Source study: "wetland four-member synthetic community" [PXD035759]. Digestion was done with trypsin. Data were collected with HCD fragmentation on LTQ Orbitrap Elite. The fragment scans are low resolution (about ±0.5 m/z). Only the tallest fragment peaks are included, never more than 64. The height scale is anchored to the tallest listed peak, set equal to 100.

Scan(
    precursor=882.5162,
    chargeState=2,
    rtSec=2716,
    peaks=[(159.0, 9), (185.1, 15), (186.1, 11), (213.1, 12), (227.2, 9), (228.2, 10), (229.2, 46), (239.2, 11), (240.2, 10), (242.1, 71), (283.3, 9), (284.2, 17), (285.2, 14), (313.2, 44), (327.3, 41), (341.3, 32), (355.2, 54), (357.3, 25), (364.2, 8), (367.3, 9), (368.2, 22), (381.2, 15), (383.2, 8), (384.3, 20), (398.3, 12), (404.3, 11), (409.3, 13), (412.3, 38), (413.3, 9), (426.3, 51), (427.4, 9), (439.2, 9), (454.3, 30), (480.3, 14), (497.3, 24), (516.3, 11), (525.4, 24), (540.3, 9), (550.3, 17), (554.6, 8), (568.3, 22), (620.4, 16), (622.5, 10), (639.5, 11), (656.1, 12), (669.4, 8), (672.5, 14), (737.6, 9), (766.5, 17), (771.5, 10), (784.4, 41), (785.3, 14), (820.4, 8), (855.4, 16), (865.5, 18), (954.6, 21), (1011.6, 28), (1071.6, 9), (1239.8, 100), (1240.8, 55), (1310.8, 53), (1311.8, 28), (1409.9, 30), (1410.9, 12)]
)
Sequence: AGLIVAPAAQTVTDVKPL
How sure: 99%
Modifications: none | Mass error: -0.8 ppm | Matched intensity: 52% | Bond coverage: 10 of 17 | Source protein: SLH domain-containing protein (Ccel_3398, B8I1Q1) | Protein positions: 219-236 | Neutral mass: 1763.018 Da
Fragment assignments:
y2	229.2
b3	242.1
a4	327.3
b4	355.2
y3	357.3
a5	426.3
b5	454.3
a6	497.3
b6	525.4
y12++	620.4
b7	622.5
y13++	656.1
y6	672.5
y7	771.5
y10	1071.6
y12	1239.8
y12 iso1	1240.8
y13	1310.8
y13 iso1	1311.8
y14	1409.9
y14 iso1	1410.9